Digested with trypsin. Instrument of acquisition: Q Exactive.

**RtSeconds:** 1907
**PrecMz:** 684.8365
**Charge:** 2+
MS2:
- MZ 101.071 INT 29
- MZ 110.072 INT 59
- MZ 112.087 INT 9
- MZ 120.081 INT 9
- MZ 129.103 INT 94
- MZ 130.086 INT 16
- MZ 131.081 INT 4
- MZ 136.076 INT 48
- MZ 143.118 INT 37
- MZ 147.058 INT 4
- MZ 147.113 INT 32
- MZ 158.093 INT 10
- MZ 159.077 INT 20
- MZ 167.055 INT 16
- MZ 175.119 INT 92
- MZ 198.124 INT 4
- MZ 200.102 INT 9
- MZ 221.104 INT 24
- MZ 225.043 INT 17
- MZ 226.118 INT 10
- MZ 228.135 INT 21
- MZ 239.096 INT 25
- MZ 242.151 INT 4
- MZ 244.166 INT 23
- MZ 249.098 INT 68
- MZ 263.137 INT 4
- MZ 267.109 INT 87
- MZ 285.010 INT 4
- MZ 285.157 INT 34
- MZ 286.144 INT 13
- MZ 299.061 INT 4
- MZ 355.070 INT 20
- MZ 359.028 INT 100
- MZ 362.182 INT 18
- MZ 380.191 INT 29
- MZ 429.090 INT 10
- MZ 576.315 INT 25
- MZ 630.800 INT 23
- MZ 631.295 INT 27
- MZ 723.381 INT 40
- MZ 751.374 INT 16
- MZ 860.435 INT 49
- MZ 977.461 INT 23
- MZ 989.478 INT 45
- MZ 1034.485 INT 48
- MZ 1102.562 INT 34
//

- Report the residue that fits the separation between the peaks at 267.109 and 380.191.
  Taking the difference yields 113.082, in agreement with leucine or isoleucine (L/I), residue mass 113.084.

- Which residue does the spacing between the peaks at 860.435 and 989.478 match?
  Gap 129.043: glutamate (E), residue mass 129.043.

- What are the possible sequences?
  EHLEHFGSSGLR, 99%

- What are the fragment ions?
  110.07,immonium H
112.09,immonium R-NH3
120.08,immonium F
158.09,y1-NH3
175.12,y1
249.10,b2-H2O
267.11,b2
362.18,b3-H2O
380.19,b3
576.32,y6
723.38,y7
860.44,y8
989.48,y9
1102.56,y10

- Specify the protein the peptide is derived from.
  Phospholipid-transporting ATPase 3 (ALA3, Q9XIE6), residues 617 to 628.

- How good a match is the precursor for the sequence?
  Theoretical m/z 684.8364; mass error +0.2 ppm.

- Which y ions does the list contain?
  y1, y6, y7, y8, y9 and y10.

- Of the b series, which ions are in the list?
  b2 and b3.